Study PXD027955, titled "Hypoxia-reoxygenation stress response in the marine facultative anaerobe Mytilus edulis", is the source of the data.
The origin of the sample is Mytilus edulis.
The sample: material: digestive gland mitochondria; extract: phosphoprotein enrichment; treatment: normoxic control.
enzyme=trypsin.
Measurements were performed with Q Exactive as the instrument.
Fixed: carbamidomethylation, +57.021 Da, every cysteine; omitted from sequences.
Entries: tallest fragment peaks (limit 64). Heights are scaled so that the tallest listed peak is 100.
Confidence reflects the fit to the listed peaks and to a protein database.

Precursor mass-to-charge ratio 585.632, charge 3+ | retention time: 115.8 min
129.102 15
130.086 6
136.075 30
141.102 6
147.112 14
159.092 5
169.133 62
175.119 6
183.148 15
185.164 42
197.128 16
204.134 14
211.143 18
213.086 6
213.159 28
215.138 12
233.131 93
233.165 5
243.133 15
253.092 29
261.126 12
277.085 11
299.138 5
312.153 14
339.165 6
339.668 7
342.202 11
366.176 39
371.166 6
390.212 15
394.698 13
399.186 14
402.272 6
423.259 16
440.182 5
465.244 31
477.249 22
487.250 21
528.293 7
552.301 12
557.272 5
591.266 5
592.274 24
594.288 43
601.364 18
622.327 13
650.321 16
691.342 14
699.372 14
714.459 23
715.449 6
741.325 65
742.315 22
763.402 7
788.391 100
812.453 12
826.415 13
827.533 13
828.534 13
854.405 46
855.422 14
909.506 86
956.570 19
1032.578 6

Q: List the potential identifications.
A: DHLVEM(ox)LLPVDSWGK [confident, 99%]

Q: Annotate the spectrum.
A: y1-H2O = 129.102, y1-NH3 = 130.086, y1 = 147.112, immonium W = 159.092, y2 = 204.134, b2 = 253.092, internal PVD = 312.153, internal LVE = 342.202, b3 = 366.176, b6++ = 371.166, y3 = 390.212, y7++ = 394.698, internal PVDS = 399.186, b4 = 465.244, y4 = 477.249, y5 = 592.274, b5 = 594.288, y6 = 691.342, b6 = 741.325, y7 = 788.391, a7 = 826.415, b7 = 854.405

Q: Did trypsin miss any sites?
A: None were missed.

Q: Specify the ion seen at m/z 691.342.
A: The m/z 691.342 peak is y6, meaning the last 6 residues (VDSWGK), charge 1+.